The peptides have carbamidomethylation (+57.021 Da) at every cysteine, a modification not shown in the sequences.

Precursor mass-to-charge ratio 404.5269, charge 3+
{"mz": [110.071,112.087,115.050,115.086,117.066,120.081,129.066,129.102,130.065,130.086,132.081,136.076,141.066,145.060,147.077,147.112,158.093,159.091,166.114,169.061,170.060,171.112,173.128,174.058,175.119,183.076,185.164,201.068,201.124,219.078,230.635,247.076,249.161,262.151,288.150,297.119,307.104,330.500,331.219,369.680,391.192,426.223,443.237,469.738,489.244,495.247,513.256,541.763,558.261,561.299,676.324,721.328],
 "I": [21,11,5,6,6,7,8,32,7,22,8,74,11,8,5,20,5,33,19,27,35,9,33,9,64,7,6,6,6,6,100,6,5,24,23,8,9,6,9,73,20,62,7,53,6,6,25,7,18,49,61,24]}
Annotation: {"230.64": "y3^2", "136.08": "imm. Y", "369.68": "y5^2", "175.12": "y1", "426.22": "y6^2", "469.74": "y7^2", "173.13": "internal SL-CO", "169.06": "b2-H2O", "513.26": "y8^2", "721.33": "y5-NH3", "288.15": "y4^2", "166.11": "y2^2", "558.26": "y4-NH3", "112.09": "imm. R-NH3", "331.22": "y2", "145.06": "internal GS", "443.24": "y3-NH3", "541.76": "y9^2", "201.12": "internal SL", "117.07": "internal GS-CO", "158.09": "y1-NH3"}
Peptide call: EGSSLYDERR (confidence 99%)
Chemical formula: C49H78N16O20; Theoretical neutral mass: 1210.5578 Da; Mass error: +0.9 ppm; Matched intensity: 59%; Backbone bonds with an ion: 9 of 9; Residues the ladder does not order: none

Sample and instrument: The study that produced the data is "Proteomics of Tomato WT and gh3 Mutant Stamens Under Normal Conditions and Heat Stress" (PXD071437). Sample from Solanum lycopersicum. Recorded for this sample: strain: Micro-Tom; material: stamens from 10 mm floral buds. Cleaved with trypsin. Instrument used: Q Exactive.